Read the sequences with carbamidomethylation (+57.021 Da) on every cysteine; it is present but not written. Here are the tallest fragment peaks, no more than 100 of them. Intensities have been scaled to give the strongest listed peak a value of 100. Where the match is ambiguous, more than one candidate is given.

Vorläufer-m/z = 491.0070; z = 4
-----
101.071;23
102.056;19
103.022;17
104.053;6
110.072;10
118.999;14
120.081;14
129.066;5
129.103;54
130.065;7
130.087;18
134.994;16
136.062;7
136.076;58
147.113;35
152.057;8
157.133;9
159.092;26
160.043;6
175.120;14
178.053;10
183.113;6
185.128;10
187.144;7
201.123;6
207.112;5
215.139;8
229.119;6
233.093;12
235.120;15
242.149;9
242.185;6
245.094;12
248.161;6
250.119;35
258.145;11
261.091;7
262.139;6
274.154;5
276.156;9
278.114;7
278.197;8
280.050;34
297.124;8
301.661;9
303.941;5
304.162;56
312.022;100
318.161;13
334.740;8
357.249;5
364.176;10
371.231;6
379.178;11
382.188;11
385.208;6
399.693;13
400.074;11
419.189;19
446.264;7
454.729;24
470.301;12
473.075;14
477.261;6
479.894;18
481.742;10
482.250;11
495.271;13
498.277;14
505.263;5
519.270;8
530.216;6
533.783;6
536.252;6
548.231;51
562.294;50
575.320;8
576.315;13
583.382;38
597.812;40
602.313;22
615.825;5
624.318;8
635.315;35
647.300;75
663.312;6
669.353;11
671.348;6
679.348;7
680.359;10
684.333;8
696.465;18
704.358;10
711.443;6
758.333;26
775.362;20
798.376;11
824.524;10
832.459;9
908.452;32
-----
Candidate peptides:
- HPFIEWARPPQPSGVDK [firm]
Formula: C91H133N25O24 | Calculated monoisotopic mass: 1959.9955 Da | Error: +1.7 ppm | Matched intensity: 22% | Cleavages seen: 10 of 16 | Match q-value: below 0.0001 | Protein: Sulfotransferase 1C2 (Sult1c2, Q9D939) | Precursor neutral mass: 1959.999 Da
Peaks accounted for: y1 at 147.113 | y2 at 262.139 | y5 at 505.263 | y6 at 602.313 | y6^2 at 301.661 | y11^2 at 576.315 | y12^2 at 669.353 | b2 at 235.120 | b3 at 382.188 | b4 at 495.271 | b5 at 624.318 | b8^2 at 519.270 | b11^2 at 680.359 | y1-18 at 129.103 | y1-17 at 130.087 | b3-18 at 364.176 | b4-18 at 477.261 | b11-18^2 at 671.348 | immonium Q at 101.071 | immonium E at 102.056 | immonium H at 110.072 | immonium F at 120.081 | immonium W at 159.092
Probably mixed in: LKEVLLQVEDER (3+, m/z 490.94): y1 at 175.120 | b2 at 242.185 | y2 at 304.162 | b3 at 371.231 | y3 at 419.189 | b4 at 470.301 | y4 at 548.231 | b5 at 583.382 | y5 at 647.300 | b6 at 696.465 | y6 at 775.362 | b7 at 824.524

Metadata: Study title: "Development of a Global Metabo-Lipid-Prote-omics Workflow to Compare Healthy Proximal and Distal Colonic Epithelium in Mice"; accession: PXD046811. The sample was sourced from Mus musculus. Recorded for this sample: genotype: wild type; health: healthy. Enzyme: trypsin. Instrument: Q Exactive HF-X; fragmentation: HCD.